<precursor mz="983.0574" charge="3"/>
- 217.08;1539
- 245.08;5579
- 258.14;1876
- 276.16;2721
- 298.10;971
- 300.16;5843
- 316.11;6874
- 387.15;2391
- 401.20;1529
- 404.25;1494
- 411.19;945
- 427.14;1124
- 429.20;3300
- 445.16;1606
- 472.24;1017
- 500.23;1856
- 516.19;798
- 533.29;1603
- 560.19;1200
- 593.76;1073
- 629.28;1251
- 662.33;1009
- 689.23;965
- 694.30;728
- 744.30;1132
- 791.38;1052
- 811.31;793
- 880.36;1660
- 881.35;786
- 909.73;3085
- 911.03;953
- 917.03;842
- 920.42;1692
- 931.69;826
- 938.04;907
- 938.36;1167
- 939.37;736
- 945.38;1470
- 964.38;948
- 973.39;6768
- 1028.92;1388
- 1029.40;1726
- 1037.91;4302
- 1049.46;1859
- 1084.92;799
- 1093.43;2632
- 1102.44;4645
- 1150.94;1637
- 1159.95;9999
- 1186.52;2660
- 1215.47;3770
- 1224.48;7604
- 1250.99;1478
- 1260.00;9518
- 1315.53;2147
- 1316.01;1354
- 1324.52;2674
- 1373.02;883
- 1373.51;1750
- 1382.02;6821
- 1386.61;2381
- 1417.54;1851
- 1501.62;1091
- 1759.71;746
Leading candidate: LADEAEDEEGEEEDAEHEEEEEKEK
Estimated probability: 0.99
Elemental formula: C117H175N29O60 | Calculated monoisotopic mass: 2946.1534 Da | Mass error: -1.0 ppm | Bonds covered: 20 of 24 | Measured neutral mass: 2946.150 Da
Fragment annotation:
- y2, 276.16
- y3, 404.25
- y4, 533.29
- y5, 662.33
- y6, 791.38
- y7, 920.42
- y8, 1049.46
- y9, 1186.52
- y9^2, 593.76
- y11, 1386.61
- y12, 1501.62
- y14, 1759.71
- y14^2, 880.36
- y16^2, 973.39
- y17^2, 1037.91
- y18^2, 1102.44
- y19^2, 1159.95
- y20^2, 1224.48
- y21^2, 1260.00
- y22^2, 1324.52
- y23^2, 1382.02
- y24^2, 1417.54
- b3, 300.16
- b4, 429.20
- b5, 500.23
- b6, 629.28
- b7, 744.30
- y2-H2O, 258.14
- y16-H2O^2, 964.38
- y17-H2O^2, 1028.92
- y17-NH3^2, 1029.40
- y18-H2O^2, 1093.43
- y19-H2O^2, 1150.94
- y20-H2O^2, 1215.47
- y21-H2O^2, 1250.99
- y23-H2O^2, 1373.02
- y23-NH3^2, 1373.51
- b4-H2O, 411.19
- a4, 401.20
- a5, 472.24
- internal DE-CO, 217.08
- internal DE, 245.08
- internal ADE-H2O, 298.10
- internal ADE, 316.11
- internal ADEA, 387.15
- internal DEAE, 445.16

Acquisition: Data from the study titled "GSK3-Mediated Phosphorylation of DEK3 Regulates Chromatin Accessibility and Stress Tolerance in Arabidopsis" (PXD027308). Sample species: Arabidopsis thaliana. The sample: material: seedling nuclei; time: 10 days old; genotype: DEK3 T313D-GFP (phospho-mimic); treatment: GFP immunoprecipitation; extract: anti-GFP pull-down of cross-linked nuclear extract. The proteins underwent trypsin digestion. Spectra from Q Exactive, fragmentation method HCD.